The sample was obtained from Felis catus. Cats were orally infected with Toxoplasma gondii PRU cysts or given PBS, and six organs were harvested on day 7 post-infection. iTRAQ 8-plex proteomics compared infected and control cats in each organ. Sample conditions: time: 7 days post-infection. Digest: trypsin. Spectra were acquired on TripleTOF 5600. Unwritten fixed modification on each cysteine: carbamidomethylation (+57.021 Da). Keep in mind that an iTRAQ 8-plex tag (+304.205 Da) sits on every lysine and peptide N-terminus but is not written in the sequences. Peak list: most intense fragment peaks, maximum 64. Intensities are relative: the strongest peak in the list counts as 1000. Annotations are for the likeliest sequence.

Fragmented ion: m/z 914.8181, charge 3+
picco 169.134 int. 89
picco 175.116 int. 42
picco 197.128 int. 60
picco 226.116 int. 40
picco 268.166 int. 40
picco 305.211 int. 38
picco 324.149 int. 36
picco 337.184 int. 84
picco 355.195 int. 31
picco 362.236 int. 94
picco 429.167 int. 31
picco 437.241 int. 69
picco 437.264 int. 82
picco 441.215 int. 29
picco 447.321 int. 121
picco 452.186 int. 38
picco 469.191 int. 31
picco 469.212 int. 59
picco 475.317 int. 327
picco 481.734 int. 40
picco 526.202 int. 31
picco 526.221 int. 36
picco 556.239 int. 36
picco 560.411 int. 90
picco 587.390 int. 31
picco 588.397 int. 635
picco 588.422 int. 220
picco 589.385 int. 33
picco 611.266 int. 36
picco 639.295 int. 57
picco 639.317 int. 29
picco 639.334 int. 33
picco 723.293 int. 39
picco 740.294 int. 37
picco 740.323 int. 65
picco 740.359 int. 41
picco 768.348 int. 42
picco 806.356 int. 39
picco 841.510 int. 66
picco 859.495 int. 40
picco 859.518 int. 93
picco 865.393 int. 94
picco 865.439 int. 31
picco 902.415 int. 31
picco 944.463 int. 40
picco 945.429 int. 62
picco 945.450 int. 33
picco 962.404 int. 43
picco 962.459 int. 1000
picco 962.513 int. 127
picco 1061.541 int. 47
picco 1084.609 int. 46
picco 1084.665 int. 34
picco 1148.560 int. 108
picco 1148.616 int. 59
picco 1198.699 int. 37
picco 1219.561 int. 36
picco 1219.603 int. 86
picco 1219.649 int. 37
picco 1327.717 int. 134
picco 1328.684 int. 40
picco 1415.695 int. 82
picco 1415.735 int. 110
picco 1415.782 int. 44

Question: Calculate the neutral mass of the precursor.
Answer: 2741.432 Da, i.e. (m/z − 1.00728) × 3.

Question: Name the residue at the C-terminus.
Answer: Arginine (R)

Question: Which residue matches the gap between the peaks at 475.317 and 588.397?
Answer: The match is leucine or isoleucine (L/I): gap 113.080, residue mass 113.084.

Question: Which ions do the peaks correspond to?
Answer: 175.12: y1 +R | 639.32: y5 | 768.35: y6 +E | 865.39: y7 +P | 962.46: y8 +P | 481.73: y8(2+) | 1061.54: y9 +V | 1148.56: y10 +S | 1219.60: y11 +A | 1415.74: y13 +PV | 362.24: b1 +G | 475.32: b2 +L | 588.40: b3 +I | 859.52: b6 +PSS | 1084.61: b8 +PQ | 1327.72: b10 +NE | 944.46: y8-H2O | 945.43: y8-NH3 | 841.51: b6-H2O | 447.32: a2 | 560.41: a3 | 169.13: int. PV-CO | 197.13: int. PV | 268.17: int. PVA | 355.20: int. PVAS | 305.21: cleaved tag

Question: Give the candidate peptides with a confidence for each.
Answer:
1. GLIPSSPQNEPVASVPPESDVYR (secure, 99%)

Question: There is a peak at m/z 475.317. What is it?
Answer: The signal at m/z 475.317 corresponds to b2, namely the first 2 residues (GL), charge 1+.

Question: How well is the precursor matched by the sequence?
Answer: The error is +5.3 ppm relative to the theoretical m/z of 914.8132.

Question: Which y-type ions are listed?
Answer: y1, y5, y6, y7, y8, y9, y10, y11 and y13.